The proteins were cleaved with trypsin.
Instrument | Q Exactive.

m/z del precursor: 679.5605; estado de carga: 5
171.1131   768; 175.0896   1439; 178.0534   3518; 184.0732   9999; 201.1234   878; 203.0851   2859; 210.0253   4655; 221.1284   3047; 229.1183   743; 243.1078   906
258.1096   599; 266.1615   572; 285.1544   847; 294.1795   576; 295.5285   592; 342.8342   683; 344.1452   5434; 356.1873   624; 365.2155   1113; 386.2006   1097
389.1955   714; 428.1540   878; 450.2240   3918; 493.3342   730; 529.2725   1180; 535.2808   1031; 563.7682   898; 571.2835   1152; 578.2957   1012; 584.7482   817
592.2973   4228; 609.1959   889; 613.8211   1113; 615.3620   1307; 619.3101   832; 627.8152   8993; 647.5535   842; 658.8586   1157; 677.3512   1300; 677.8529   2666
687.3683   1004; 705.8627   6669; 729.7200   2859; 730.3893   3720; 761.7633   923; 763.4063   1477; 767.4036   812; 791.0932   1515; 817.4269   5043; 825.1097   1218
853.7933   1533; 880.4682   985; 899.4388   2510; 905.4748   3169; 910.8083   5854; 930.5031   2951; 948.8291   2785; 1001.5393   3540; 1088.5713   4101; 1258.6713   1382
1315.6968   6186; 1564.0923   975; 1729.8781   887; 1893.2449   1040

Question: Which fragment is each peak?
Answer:
294.1795,y2 +FK
365.2155,y3 +A
615.3620,y5 +LH
730.3893,y6 +D
817.4269,y7 +S
930.5031,y8 +L
1001.5393,y9 +A
1088.5713,y10 +S
1258.6713,y12 +GL
1315.6968,y13 +G
266.1615,b2 +KH
386.2006,b7²⁺
899.4388,b9 +GA
450.2240,b9²⁺
535.2808,b11²⁺ +IG
592.2973,b12²⁺ +N
627.8152,b13²⁺ +A
677.3512,b14²⁺ +V
705.8627,b15²⁺ +G
619.3101,b13-NH3²⁺
171.1131,int. IG
201.1234,int. LS
229.1183,int. ID
243.1078,int. GNA
285.1544,int. IGN
344.1452,int. IDD

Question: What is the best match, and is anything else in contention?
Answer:
- KHGSTIM[+15.9949]GAIGNAVGLIDDLVGGLSALSDLHAFK: 0.99